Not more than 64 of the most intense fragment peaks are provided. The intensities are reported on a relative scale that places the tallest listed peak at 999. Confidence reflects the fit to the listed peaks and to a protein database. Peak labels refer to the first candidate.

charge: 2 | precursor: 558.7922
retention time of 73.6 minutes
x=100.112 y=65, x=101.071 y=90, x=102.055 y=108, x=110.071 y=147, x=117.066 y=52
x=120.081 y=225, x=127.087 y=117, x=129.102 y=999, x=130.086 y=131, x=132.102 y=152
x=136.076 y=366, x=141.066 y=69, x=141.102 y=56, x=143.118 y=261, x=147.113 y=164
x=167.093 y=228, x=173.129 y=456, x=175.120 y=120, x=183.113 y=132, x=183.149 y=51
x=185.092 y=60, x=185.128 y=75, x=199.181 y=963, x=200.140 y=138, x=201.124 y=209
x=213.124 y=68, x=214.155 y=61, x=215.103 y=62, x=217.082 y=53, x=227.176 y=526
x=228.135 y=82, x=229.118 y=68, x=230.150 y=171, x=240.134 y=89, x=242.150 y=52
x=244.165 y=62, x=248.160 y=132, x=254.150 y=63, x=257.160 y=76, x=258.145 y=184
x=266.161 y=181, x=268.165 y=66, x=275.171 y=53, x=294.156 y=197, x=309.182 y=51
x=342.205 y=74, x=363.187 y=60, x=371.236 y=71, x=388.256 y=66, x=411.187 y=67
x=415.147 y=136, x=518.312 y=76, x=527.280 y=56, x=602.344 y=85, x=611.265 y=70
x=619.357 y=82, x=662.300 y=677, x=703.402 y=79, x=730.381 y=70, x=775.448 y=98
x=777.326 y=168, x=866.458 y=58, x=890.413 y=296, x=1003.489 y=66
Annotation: 147.113 is y(1); 248.160 is y(2); 363.187 is y(3); 662.300 is y(6); 777.326 is y(7); 890.413 is y(8); 1003.489 is y(9); 227.176 is b(2); 129.102 is y(1)-H2O; 130.086 is y(1)-NH3; 230.150 is y(2)-H2O; 199.181 is a(2); 342.205 is internal-LLD; 415.147 is internal-DPSD
Putative IDs: {"ILLDPSDDTK": "very strong"}
Theoretical neutral mass: 1115.5710 Da
Precursor error: -1.0 ppm
Matched intensity: 45%
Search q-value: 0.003
From protein: Epiplakin (EPPK1, P58107)
Protein positions: 756-765
Measured neutral mass: 1115.570 Da
Peptide ends: one end was not made by the enzyme
Order not fixed by the main ion series: P5-D7

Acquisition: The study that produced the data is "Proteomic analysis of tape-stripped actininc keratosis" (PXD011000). The material is from Homo sapiens. The study evaluates tape stripping of the stratum corneum as a non-invasive way to profile the skin proteome in actinic keratosis. Tape strips from lesional and normal skin of five patients were analysed by label-free LC-MS/MS, each in two technical replicate injections. Recorded for this sample: material: skin stratum corneum (tape strip); clinical group: actinic keratosis lesion. The enzyme used for digestion was trypsin. Acquisition details: instrument Q Exactive, fragmentation HCD.